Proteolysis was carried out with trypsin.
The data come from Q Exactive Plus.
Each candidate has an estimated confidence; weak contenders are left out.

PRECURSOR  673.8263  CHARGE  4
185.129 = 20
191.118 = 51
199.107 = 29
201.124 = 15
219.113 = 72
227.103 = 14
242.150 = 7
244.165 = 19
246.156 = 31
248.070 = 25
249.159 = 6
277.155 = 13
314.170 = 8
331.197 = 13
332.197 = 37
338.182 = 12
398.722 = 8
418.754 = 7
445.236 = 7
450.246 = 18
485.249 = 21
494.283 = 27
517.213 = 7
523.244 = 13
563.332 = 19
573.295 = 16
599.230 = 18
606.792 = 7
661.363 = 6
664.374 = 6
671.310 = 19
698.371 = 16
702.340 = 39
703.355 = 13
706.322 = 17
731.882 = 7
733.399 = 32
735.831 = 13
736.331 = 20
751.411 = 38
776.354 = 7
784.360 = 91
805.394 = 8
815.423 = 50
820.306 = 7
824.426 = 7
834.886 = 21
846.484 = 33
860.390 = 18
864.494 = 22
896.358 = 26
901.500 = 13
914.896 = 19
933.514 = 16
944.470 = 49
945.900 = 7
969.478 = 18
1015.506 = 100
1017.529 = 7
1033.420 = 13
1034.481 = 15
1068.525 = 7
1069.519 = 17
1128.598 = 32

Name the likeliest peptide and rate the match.
ALGAHLTSIC(+57.02)TPEEQDFVNDRYR
Probability: 0.99

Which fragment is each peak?
b2 = 185.129; b3 = 242.150; y2 = 338.182; b5 = 450.246; y7++ = 485.249; y3 = 494.283; y12+++ = 523.244; b6 = 563.332; internal-PEEQD = 599.230; y9++ = 606.792; b7 = 664.374; y10++ = 671.310; y5-NH3 = 706.322; b8-H2O = 733.399; y11++ = 735.831; y11++ iso1 = 736.331; b8 = 751.411; y12++ = 784.360; y6-NH3 = 805.394; y13++ = 834.886; b9-H2O = 846.484; b9 = 864.494; y14++ = 914.896

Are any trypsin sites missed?
1; cleavage was missed after R21.

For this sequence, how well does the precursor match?
Calculated m/z 673.8251 implies an error of +1.8 ppm.

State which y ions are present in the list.
y2, y3, y7, y9, y10, y11, y12, y13 and y14.

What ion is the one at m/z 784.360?
m/z 784.360: y12++, the last 12 residues (PEEQDFVNDRYR), charge 2+.